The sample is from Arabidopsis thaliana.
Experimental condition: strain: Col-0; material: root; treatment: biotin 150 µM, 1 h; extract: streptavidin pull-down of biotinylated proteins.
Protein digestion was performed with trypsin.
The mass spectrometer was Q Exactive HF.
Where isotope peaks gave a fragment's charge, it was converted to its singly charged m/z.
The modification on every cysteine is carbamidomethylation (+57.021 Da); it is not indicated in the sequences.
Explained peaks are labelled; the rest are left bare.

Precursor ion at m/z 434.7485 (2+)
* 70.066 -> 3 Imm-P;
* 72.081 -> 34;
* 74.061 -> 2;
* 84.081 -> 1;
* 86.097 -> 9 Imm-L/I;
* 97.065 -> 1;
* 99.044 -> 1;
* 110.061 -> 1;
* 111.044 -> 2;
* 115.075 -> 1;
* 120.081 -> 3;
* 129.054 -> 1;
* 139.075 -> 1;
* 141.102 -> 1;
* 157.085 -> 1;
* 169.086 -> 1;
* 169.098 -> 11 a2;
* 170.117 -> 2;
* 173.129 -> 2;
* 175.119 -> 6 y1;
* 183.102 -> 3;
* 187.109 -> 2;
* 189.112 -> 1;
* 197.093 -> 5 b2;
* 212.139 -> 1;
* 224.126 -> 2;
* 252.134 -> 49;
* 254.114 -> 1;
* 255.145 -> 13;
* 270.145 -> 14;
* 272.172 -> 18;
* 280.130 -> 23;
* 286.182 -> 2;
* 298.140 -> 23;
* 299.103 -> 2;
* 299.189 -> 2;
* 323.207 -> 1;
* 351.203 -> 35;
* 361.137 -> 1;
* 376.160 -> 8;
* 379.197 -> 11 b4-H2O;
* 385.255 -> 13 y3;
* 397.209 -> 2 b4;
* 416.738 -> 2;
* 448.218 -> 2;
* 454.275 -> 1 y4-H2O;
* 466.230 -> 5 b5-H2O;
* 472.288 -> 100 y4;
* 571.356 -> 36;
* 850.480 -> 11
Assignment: [Formyl]-APSLSPIR
Confidence: 60%
Next best: APS[Formyl]LSPIR [25%]
Precursor neutral mass: 867.482 Da